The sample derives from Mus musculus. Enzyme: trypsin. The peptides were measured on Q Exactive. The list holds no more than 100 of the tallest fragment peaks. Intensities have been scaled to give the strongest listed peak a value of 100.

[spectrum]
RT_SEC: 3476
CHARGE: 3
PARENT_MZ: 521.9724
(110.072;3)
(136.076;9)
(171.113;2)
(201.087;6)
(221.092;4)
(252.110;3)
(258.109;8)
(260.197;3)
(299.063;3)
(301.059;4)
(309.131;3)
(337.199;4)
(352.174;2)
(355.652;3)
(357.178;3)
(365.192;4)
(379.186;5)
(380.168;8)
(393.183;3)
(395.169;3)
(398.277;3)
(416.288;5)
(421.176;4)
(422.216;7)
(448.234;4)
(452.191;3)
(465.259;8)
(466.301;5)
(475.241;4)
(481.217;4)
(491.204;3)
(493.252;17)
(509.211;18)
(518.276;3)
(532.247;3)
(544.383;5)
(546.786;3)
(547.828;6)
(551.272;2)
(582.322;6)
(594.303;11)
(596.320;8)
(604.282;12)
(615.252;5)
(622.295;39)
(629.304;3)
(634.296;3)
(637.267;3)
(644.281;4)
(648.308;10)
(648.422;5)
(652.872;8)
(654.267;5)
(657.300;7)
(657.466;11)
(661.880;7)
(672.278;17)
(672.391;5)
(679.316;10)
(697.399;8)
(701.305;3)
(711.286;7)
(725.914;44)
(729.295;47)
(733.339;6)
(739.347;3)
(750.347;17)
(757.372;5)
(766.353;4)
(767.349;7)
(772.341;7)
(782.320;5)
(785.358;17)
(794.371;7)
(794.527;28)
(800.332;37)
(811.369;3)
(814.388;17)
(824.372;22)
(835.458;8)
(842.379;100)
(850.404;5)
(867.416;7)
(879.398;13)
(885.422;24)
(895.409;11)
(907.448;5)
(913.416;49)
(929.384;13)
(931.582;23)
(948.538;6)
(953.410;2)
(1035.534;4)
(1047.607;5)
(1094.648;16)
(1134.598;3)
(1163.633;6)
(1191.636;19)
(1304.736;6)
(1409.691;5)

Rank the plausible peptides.
IGAEVYHHLKGVIK (near certain)

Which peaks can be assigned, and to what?
725.914 is y13^2 | 794.527 is y7 | 931.582 is y8 | 1094.648 is y9 | 657.466 is y6 | 136.076 is Y immonium | 697.399 is y12^2 | 661.880 is y11^2 | 547.828 is y9^2 | 907.448 is b8 | 544.383 is y5 | 466.301 is y8^2 | 416.288 is y4 | 398.277 is y4-H2O | 110.072 is H immonium | 260.197 is y2 | 171.113 is b2